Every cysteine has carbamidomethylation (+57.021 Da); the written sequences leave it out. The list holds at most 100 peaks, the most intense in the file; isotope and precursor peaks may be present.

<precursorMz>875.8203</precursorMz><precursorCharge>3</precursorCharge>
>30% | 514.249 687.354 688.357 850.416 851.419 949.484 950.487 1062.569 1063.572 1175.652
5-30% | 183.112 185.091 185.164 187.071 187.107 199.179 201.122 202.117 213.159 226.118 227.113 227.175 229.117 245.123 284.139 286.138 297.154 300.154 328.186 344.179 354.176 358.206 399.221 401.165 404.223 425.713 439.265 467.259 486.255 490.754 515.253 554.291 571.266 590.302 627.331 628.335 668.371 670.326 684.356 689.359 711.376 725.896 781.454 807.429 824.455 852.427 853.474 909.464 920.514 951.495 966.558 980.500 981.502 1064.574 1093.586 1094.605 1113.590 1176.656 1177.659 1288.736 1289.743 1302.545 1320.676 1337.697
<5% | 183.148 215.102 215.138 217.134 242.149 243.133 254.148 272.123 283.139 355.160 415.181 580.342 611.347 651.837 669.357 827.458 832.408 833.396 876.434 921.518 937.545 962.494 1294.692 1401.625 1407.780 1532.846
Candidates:
- IDVGEIGPQALSR(cit)LLIVYPWTQR | 0.90
Modifications: citrullination on R13; Chemical formula: C121H193N31O34; Monoisotopic mass: 2624.4326 Da; Backbone bonds with an ion: 16 of 22; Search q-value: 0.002
Explained peaks:
185.164	IV-CO internal
187.071	GE internal
187.107	DV-CO internal
199.179	LL-CO internal
201.122	a2
213.159	IV internal
215.102	DV internal
215.138	EI-CO internal
226.118	PQ internal
227.113	SR(cit)-H2O internal
227.175	LL internal
229.117	b2
243.133	EI internal
245.123	SR(cit) internal
272.123	DVG internal
283.139	GPQ internal
284.139	PW internal
286.138	VGE internal
297.154	PQA internal
300.154	GEI internal
328.186	b3
344.179	y5++
354.176	GPQA internal
358.206	LSR(cit) internal
399.221	VGEI internal
401.165	DVGE internal
404.223	y3
425.713	y6++
486.255	a5
514.249	b5
515.253	b5 iso1
590.302	y4
627.331	b6
628.335	b6 iso1
669.357	b13++
670.326	y5-NH3
684.356	b7
687.354	y5
688.357	y5 iso1
689.359	y5 iso2
725.896	b14++
832.408	y6-H2O
833.396	y6-NH3
850.416	y6
851.419	y6 iso1
852.427	y6 iso2
909.464	b9
949.484	y7
950.487	y7 iso1
951.495	y7 iso2
962.494	b10-H2O
980.500	b10
981.502	b10 iso1
1062.569	y8
1063.572	y8 iso1
1064.574	y8 iso2
1093.586	b11
1175.652	y9
1176.656	y9 iso1
1177.659	y9 iso2
1288.736	y10
1289.743	y10 iso1
1320.676	b13-NH3
1337.697	b13
1532.846	y12

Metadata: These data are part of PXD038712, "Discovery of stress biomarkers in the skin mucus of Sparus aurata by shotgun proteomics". Sample organism: Sparus aurata. Experimental condition: material: skin mucus; treatment: hypoxia. Proteolysis was carried out with trypsin. For these measurements the instrument was Q Exactive.